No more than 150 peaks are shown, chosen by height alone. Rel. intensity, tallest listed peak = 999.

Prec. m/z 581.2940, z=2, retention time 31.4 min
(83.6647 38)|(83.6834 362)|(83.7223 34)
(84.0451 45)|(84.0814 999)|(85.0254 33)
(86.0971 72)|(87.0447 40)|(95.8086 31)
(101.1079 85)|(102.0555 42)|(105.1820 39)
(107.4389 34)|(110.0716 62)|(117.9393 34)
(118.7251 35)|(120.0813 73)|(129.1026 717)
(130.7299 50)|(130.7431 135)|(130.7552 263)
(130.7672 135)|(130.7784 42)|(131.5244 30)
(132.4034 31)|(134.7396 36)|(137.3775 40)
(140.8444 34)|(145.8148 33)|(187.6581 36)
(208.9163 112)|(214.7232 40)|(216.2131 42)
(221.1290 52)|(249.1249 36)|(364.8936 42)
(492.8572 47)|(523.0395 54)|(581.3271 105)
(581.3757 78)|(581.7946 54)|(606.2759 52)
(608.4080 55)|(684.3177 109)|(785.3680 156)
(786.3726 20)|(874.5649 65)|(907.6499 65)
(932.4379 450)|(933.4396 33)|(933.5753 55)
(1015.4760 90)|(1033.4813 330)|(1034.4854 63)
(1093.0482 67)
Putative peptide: KTFTGHREW, 0.99
Modified residues: none
Precursor error: +0.7 ppm
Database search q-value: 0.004
Species: Homo sapiens
Measured neutral mass: 1160.573 Da
Peak identities:
m/z 84.0814: imm. K-NH3
m/z 932.4379: y7+
m/z 1033.4813: y8+
m/z 785.3680: y6+
m/z 684.3177: y5+
m/z 1015.4760: y8-H2O+
m/z 101.1079: a1+
m/z 120.0813: imm. F
m/z 1034.4854: y8+ 13C
m/z 110.0716: imm. H
m/z 84.0451: imm. E-H2O
m/z 102.0555: imm. E
m/z 933.4396: y7+ 13C
m/z 786.3726: y6+ 13C

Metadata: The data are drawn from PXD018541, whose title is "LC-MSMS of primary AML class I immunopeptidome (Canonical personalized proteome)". Species sampled: Homo sapiens. Sample conditions: material: leukemic blasts; clinical group: acute myeloid leukemia; extract: MHC class I peptides. Enzyme field: none; sample not digested. Instrument used: Q Exactive HF.